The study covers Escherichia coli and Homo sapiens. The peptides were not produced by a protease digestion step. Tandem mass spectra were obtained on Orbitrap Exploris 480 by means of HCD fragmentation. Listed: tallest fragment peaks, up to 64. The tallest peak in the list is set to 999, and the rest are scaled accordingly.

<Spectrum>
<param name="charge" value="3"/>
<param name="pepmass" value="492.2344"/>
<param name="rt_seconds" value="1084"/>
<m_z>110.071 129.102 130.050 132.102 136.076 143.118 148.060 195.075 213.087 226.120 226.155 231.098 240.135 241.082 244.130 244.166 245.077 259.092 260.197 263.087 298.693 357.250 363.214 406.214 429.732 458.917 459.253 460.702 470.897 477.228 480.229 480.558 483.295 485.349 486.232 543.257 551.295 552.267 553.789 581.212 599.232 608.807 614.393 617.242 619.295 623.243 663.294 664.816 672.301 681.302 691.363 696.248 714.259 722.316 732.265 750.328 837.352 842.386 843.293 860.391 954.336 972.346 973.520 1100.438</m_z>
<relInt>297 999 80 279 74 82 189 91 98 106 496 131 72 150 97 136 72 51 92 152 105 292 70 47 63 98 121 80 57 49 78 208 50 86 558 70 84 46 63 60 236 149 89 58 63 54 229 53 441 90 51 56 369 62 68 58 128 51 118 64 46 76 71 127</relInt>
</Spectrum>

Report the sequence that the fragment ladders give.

The neutral mass calculated from the precursor m/z 492.2344 and charge 3+ is 1473.681 Da.

The y ions, taken from the C-terminus, build up from water plus a proton (19.018):
y1 132.102: +113.084 = L/I
y2 260.197: +128.095 = K
y3 357.250: +97.053 = P
y4 485.349: +128.099 = K
y5 614.393: +129.044 = E
Whole peptide (MH+) minus the last y ion: 860.30 = unidentified residues

Beginning at a proton (1.007), read the b ions from the N-terminus:
b2 259.092: +258.085 = tentatively E + E
b? 617.242: +358.150 = unidentified residues
b? 732.265: +115.023 = D

Between the cleavages of b 732.265 and y 614.393, by the precursor mass: 129.04 = E

Combined: (258.085 Da)(358.150 Da)DEEKPKL. These steps give only the mass of each gap. Mass does not tell L from I, so L stands for either.

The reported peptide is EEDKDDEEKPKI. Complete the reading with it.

EE accounts for the 258.085 gap (calc. 258.085).
DKD accounts for the 358.150 gap (calc. 358.149).
Its calculated mass is 1473.683 Da, and the precursor gives 1473.681.

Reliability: firm, 99%
Labelled peaks: 132.10 is y1, 226.16 is KP internal, 231.10 is a2, 241.08 is b2-H2O, 244.13 is DK internal, 245.08 is ED internal, 259.09 is b2, 260.20 is y2, 298.69 is y5-H2O 2+, 357.25 is y3, 363.21 is y6-H2O 2+, 429.73 is y7 2+, 483.30 is EKPK internal, 485.35 is y4, 486.23 is prec-H2O 3+, 551.30 is y9 2+, 599.23 is b5-H2O, 608.81 is y10 2+, 614.39 is y5, 617.24 is b5, 663.29 is b11-H2O 2+, 664.82 is y11-NH3 2+, 672.30 is b11 2+, 714.26 is b6-H2O, 732.27 is b6, 843.29 is b7-H2O, 972.35 is b8-H2O, 1100.44 is b9-H2O